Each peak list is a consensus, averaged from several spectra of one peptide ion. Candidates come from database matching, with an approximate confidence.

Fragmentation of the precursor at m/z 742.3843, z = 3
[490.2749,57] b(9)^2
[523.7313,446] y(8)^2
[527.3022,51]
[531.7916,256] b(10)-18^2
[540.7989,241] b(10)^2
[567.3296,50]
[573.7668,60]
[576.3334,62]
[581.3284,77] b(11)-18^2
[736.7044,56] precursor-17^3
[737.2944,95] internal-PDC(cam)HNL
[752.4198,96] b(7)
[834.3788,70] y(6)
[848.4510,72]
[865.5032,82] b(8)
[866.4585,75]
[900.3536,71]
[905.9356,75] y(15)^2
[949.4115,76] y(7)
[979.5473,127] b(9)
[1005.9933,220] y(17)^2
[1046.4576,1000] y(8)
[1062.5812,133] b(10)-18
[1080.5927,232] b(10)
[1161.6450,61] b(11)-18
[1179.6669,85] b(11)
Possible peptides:
* TLSISHILNTVPDC(cam)HNLYK (confident)
Mods: carbamidomethylation on C14
Elemental formula: C98H157N27O30S
Monoisotopic mass: 2224.1310 Da
Order taken from the database: T1-L2, S3-I4, S5-I7, C14-K19

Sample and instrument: The biological source of the sample is Zea mays. Fragmentation was carried out by CID.